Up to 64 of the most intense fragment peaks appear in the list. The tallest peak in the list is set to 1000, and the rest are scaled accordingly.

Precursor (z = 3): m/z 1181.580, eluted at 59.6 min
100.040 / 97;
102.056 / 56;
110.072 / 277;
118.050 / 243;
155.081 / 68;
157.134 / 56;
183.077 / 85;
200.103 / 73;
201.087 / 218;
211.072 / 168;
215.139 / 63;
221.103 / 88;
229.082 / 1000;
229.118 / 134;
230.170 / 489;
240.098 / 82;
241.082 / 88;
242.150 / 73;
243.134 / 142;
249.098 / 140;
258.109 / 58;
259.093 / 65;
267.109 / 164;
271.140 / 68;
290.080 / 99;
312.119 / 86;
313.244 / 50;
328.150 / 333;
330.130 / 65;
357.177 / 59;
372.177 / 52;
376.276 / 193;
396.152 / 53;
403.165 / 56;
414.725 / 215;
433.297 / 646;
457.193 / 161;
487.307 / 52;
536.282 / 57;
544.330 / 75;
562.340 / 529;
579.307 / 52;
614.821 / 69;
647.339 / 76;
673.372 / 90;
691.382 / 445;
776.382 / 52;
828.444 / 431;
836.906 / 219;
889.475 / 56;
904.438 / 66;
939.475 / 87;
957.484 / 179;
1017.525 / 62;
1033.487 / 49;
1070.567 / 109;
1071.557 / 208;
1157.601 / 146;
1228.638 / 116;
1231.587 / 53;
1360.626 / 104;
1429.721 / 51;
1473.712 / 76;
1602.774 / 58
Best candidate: (+229.16)-QVEQEK(+100.02)C(+57.02)ELQAALEEAEASLEHEEGK(+229.16) (0.45); alternatively (+229.16)-QVEQEK(+100.02)C(+57.02)EIQAALEEAEASLEHEEGK(+229.16) (0.45)
The I/L forms fit the peaks equally well.
Peak labels (top candidate):
ion	m/z
imm. E	102.056
imm. H	110.072
internal EA-H2O	183.077
internal QA	200.103
internal EA	201.087
internal EL-CO	215.139
internal VE	229.118
whole tag	230.170
internal EQ-H2O	240.098
internal EE-H2O	241.082
internal LQ	242.150
internal EL	243.134
internal EH-H2O	249.098
internal EQ	258.109
internal EE	259.093
internal EH	267.109
internal QAA	271.140
internal C(+57.02)E	290.080
internal EEA-H2O	312.119
internal EEA	330.130
internal VEQ	357.177
internal LEE	372.177
y1	376.276
internal EHE	396.152
internal C(+57.02)EL	403.165
y5++	414.725
y2	433.297
b6++	536.282
y3-H2O	544.330
y3	562.340
y8++	579.307
y9++	614.821
y4-H2O	673.372
y4	691.382
y5	828.444
b11++	836.906
y6-H2O	939.475
y6	957.484
y7	1070.567
b6	1071.557
y8	1157.601
y9	1228.638
b7	1231.587
b8	1360.626
b9	1473.712

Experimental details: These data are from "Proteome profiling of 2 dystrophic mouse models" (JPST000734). Derived from Mus musculus. Recorded for this sample: strain: C57BL/6 background; material: tibialis anterior muscle; health: mixed: healthy and Duchenne muscular dystrophy models; multiplexed genotypes: wild type, mdx, mdx52 (3 mice each); fraction: IEF fraction 13. Digested with trypsin. The spectra come from Q Exactive, and fragmentation was by HCD.